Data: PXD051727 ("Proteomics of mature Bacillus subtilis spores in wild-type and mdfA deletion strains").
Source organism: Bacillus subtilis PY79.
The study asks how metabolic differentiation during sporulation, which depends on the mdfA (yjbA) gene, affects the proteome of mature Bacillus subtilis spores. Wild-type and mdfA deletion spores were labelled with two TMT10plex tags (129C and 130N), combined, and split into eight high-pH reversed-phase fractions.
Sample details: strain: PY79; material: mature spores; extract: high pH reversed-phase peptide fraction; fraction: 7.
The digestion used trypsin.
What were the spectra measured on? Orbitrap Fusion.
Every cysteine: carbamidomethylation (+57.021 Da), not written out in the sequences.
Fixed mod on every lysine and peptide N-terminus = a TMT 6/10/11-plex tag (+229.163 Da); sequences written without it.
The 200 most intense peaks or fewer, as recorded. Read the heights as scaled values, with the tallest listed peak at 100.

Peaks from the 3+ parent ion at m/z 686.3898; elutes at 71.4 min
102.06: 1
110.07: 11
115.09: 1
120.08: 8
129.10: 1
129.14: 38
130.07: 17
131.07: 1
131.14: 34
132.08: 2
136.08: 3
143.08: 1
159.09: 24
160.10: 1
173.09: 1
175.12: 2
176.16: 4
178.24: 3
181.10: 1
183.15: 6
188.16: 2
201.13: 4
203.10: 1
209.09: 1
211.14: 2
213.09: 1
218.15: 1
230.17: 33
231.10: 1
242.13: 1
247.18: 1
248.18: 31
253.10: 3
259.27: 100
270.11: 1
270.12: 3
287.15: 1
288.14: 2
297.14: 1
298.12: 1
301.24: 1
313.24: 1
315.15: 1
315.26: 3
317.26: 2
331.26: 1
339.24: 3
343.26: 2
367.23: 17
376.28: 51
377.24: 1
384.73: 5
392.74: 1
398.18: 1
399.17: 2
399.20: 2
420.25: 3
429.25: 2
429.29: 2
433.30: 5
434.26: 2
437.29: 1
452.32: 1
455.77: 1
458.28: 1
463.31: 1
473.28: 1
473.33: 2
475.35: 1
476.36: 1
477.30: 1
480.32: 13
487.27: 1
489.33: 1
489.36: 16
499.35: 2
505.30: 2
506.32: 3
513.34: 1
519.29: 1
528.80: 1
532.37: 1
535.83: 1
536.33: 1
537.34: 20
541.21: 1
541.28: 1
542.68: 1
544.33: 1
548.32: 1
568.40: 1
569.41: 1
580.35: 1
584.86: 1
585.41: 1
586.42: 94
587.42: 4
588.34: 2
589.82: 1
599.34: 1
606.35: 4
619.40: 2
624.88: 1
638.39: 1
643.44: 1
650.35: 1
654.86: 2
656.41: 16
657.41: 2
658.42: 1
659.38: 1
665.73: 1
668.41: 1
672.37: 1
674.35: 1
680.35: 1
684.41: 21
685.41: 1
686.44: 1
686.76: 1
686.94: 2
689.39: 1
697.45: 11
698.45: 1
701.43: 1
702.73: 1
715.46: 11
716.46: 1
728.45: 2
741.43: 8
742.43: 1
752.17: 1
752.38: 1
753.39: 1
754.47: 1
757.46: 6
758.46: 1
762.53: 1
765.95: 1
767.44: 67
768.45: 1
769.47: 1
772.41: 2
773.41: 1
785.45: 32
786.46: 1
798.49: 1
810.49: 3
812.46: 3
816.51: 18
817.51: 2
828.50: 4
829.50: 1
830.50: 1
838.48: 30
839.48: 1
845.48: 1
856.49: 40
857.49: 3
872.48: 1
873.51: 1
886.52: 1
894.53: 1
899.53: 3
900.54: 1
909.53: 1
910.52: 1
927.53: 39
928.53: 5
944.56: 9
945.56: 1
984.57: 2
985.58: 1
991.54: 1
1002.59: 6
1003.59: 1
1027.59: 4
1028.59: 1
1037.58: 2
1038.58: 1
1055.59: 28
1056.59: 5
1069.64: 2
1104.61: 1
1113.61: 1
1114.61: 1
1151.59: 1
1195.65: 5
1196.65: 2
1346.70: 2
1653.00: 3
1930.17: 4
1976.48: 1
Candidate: HLGFTAAQWTEPIK (99%)
Modifications: only the fixed ones | Monoisotopic mass: 2056.1511 Da | Precursor mass error: -1.7 ppm | Cleavages seen: 13 of 13 | Taxon: Bacillus subtilis | Observed mass: 2056.148 Da | Order taken from the database: none
Fragment ions: 586.42: y3; 767.44: b5-H2O; 376.28: y1; 856.49: b6; 927.53: b7; 129.14: reporter ion; 131.14: reporter ion; 230.17: tag ion; 785.45: b5; 838.48: b6-H2O; 1055.59: b8; 159.09: W immonium; 684.41: b4; 537.34: b3; 816.51: y5; 367.23: b1; 489.36: y2; 656.41: a4; 480.32: b2; 715.46: y4; 110.07: H immonium; 697.45: y4-H2O; 120.08: F immonium; 757.46: a5; 183.15: internal PI-CO; 1002.59: y6; 1056.59: b8 iso1; 928.53: b7 iso1; 1027.59: a8; 828.50: a6; 587.42: y3 iso1; 270.12: internal WT-H2O; 857.49: b6 iso1; 899.53: a7; 339.24: a1; 817.51: y5 iso1; 288.14: internal WT; 657.41: a4 iso1; 211.14: internal PI; 984.57: y6-H2O; 1037.58: b8-H2O; 102.06: E immonium; 568.40: y3-H2O; 173.09: internal TA; 786.46: b5 iso1; 231.10: internal TE; 315.15: internal QW; 798.49: y5-H2O; 452.32: a2; 203.10: internal TE-CO; 287.15: internal QW-CO; 143.08: internal AA; 160.10: W immonium iso1; 909.53: b7-H2O; 716.46: y4 iso1; 1003.59: y6 iso1; 685.41: b4 iso1; 115.09: internal AA-CO; 1028.59: a8 iso1; 519.29: b8-H2O 2+; 213.09: internal TE-H2O; 768.45: b5-H2O iso1; 985.58: y6-H2O iso1; 839.48: b6-H2O iso1; 569.41: y3-H2O iso1; 829.50: a6 iso1; 758.46: a5 iso1; 830.50: a6 iso2; 1038.58: b8-H2O iso1; 698.45: y4-H2O iso1; 658.42: a4 iso2; 900.54: a7 iso1